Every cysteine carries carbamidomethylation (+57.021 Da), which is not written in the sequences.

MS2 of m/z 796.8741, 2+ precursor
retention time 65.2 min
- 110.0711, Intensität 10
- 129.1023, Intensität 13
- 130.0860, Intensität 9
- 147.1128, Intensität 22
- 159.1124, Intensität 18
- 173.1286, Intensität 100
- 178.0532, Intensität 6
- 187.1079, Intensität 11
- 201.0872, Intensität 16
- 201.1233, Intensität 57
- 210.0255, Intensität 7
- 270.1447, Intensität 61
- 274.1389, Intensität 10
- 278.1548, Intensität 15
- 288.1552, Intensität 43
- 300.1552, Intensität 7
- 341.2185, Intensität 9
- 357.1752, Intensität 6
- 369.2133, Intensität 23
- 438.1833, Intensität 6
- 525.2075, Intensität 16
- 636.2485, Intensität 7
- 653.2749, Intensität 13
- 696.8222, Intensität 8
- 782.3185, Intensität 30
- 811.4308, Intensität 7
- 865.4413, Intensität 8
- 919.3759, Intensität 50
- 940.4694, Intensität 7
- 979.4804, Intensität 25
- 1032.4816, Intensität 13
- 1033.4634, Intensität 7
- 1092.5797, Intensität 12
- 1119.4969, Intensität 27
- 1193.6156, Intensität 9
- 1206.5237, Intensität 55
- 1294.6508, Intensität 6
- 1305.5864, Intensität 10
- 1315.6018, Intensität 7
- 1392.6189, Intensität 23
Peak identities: {"y1 +K": 147.1128, "y2 +M": 278.1548, "y3 +C": 438.1833, "y5 +QS": 653.2749, "y6 +E": 782.3185, "y7 +H": 919.3759, "y9 +SL": 1119.4969, "y10 +S": 1206.5237, "y11 +V": 1305.5864, "y12 +S": 1392.6189, "y12++": 696.8222, "b2 +SL": 201.1233, "b3 +S": 288.1552, "b8": 811.4308, "b9 +E": 940.4694, "b12 +QSC": 1315.6018, "y1-H2O": 129.1023, "y1-NH3": 130.0860, "y5-NH3": 636.2485, "b3-H2O": 270.1447, "b4-H2O": 369.2133, "a2": 173.1286, "int SV-CO": 159.1124, "int SV": 187.1079, "int SVS": 274.1389, "imm H": 110.0711}
Peptide: SLSVSSLHEQSCMK
Probability correct: 99%
Modifications: only the fixed ones | Calculated mass: 1591.7334 Da | Precursor mass error: +0.1 ppm | Share of listed intensity explained: 81% | Bond coverage: 10 of 13 | Protein match: Uncharacterized protein (LtaPh_3317300, A0A640KWM2) | Location: 458-471

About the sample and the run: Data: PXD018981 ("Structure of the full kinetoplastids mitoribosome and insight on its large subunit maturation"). Organisms in this study: Leishmania tarentolae and Trypanosoma cruzi cruzi. Proteolytic enzyme: trypsin. The measurements used Q Exactive as the mass spectrometer and HCD for fragmentation.